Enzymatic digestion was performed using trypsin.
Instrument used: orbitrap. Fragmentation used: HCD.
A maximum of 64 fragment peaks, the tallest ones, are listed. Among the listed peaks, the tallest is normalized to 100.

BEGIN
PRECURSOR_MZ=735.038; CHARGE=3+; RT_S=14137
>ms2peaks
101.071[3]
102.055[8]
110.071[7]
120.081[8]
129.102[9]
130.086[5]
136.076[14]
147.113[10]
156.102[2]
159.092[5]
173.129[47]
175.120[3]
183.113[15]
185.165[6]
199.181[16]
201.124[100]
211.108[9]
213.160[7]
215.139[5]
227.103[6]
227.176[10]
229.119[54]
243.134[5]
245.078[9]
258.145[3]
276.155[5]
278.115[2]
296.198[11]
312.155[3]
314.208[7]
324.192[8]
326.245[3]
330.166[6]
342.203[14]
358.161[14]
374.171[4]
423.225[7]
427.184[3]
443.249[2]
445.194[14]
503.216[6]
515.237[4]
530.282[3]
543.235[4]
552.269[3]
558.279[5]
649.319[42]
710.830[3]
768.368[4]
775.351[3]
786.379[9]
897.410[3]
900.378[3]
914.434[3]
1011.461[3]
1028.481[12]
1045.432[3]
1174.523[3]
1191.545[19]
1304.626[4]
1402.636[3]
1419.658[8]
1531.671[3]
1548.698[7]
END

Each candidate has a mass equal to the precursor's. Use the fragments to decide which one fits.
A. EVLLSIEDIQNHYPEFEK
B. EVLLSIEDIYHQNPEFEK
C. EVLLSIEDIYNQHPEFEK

C, that is, EVLLSIEDIYNQHPEFEK. The b and y ion matches total 11 for A, 12 for B and 14 for C.

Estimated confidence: firm
What each peak is: 101.071 imm. Q, 102.055 a1, 110.071 imm. H, 120.081 imm. F, 129.102 y1-H2O, 130.086 y1-NH3, 136.076 imm. Y, 147.113 y1, 185.165 int(VL-CO), 199.181 int(LL-CO), 201.124 a2, 211.108 b2-H2O, 213.160 int(VL), 215.139 int(IE-CO), 227.103 int(PE), 227.176 int(LL), 229.119 b2, 243.134 int(IE), 245.078 int(ED), 258.145 y2-H2O, 276.155 y2, 278.115 int(YN), 312.155 int(SIE-H2O), 314.208 a3, 324.192 b3-H2O, 326.245 int(VLL), 330.166 int(SIE), 342.203 b3, 358.161 int(IED), 374.171 int(PEF), 423.225 y3, 443.249 int(LSIE), 445.194 int(SIED), 503.216 int(PEFE), 543.235 int(YNQH), 552.269 y4, 649.319 y5, 768.368 y6-H2O, 786.379 y6, 897.410 y7-NH3, 914.434 y7, 1011.461 y8-NH3, 1028.481 y8, 1174.523 y9-NH3, 1191.545 y9, 1304.626 y10, 1402.636 y11-NH3, 1419.658 y11, 1531.671 y12-NH3, 1548.698 y12